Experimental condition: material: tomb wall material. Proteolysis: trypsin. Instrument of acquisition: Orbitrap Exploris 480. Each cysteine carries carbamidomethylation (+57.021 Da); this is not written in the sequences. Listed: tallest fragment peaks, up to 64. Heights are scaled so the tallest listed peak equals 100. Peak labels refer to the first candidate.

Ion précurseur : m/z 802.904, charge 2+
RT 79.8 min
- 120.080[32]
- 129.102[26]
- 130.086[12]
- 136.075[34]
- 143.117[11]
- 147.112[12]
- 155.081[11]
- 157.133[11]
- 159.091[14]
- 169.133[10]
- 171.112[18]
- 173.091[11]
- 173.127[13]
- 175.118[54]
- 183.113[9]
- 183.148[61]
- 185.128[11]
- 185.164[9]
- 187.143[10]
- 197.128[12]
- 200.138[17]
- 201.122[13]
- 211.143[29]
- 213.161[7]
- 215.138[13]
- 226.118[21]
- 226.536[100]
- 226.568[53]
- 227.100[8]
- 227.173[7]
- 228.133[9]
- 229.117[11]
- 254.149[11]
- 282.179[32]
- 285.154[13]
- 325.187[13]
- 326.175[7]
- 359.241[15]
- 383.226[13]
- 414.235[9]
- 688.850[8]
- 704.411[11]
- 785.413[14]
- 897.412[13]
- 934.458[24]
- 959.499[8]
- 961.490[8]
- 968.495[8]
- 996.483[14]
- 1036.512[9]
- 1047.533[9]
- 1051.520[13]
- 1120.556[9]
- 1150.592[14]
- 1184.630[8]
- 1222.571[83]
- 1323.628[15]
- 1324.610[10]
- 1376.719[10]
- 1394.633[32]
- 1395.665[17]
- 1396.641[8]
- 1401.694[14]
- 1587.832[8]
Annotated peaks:
* 136.075 = Imm-Y
* 175.118 = y1
* 183.148 = a2
* 211.143 = b2
* 282.179 = b3
* 383.226 = b4
* 897.412 = y7
* 996.483 = y8
* 1222.571 = y10
* 1323.628 = y11
Assignment: PIATPEVYAEMLDR (0.90)
Modified residues: none
Chemical formula: C71H113N17O23S
Calculated mass: 1603.7916 Da
Intensity explained: 30%
Cleavages seen: 6 of 13
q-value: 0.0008
Stretches of unproven order: P1-I2, P5-E6, Y8-D13